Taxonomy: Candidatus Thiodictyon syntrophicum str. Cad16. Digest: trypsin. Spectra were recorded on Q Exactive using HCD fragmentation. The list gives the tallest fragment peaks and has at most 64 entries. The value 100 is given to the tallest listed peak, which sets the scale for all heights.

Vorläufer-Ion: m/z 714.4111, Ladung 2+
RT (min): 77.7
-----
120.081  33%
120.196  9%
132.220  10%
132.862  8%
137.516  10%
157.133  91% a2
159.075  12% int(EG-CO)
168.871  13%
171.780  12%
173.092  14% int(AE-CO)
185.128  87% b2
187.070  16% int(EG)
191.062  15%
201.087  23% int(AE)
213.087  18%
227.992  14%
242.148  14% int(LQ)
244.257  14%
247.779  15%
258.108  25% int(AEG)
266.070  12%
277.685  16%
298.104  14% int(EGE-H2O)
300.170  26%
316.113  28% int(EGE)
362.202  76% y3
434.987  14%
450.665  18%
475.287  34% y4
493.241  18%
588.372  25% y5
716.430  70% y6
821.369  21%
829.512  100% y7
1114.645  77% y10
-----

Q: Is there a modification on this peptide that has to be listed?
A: No, nothing to report.

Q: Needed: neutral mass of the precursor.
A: Computed: 1426.808 Da. Method: (m/z − 1.00728) × 2.

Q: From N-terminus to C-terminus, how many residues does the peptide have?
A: Residue count: 13.

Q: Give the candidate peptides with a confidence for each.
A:
1) IAEGEVLQLLNTK	very high, 99%

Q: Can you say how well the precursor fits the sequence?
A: Calculation gives m/z 714.4088, hence an error of +3.2 ppm.